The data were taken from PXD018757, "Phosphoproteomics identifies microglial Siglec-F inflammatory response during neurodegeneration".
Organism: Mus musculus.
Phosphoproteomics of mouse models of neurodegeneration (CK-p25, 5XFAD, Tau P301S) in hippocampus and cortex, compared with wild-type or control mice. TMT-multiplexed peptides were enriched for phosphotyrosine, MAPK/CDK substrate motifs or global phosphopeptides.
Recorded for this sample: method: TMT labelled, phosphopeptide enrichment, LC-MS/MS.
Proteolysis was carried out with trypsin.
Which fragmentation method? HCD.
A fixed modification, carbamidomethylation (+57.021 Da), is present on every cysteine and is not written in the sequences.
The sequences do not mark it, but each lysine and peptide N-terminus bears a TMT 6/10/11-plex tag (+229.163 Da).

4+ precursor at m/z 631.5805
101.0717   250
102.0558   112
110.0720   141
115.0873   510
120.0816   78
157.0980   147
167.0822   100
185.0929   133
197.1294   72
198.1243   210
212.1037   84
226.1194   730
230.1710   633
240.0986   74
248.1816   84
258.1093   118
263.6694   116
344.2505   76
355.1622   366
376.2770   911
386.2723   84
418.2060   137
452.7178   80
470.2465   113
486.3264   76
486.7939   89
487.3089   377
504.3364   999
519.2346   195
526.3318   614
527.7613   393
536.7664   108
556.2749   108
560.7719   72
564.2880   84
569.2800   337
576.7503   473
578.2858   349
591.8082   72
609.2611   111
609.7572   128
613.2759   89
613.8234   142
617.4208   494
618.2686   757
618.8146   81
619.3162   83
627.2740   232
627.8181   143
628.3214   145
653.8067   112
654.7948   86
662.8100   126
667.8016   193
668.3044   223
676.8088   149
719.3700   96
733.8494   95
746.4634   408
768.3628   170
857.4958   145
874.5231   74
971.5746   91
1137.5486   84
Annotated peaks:
376.28	y1+ +K
504.34	y2+ +Q
617.42	y3+ +L
746.46	y4+ +E
874.52	y5+ +Q
971.57	y6+ +P
386.27	b1+ +R
418.21	b5++
519.23	b7++ +SD
576.75	b8++ +D
627.27	b9++ +T
676.81	b10++ +V
486.33	y2-H2O+
487.31	y2-NH3+
857.50	y5-NH3+
526.33	b3-H3PO4+
263.67	b3-H3PO4++
452.72	b6-H2O++
470.25	b7-H3PO4++
527.76	b8-H3PO4++
578.29	b9-H3PO4++
618.27	b9-H2O++
627.82	b10-H3PO4++
667.80	b10-H2O++
157.10	internal SP-CO
167.08	internal SP-H2O
185.09	internal SP
198.12	internal PQ-CO
212.10	internal PN
226.12	internal PQ
240.10	internal QE-H2O
258.11	internal QE
355.16	internal PQE
101.07	imm(Q)
102.06	imm(E)
230.17	whole tag
628.32	b10-H3PO4++ isotope
668.30	b10-H2O++ isotope
Rank 1: RAS[Phospho]PNSDDTVLSPQELQK
ID confidence: 99%
Modified residues: phosphorylation on S3; Formula: C98[13C]8H178N27[15N]2O39P; Calculated mass: 2522.2783 Da; Share of listed intensity explained: 77%; Bond coverage: 12 of 17; From protein: Armadillo repeat-containing X-linked protein 3 (Armcx3, Q8BHS6); Species: Mus musculus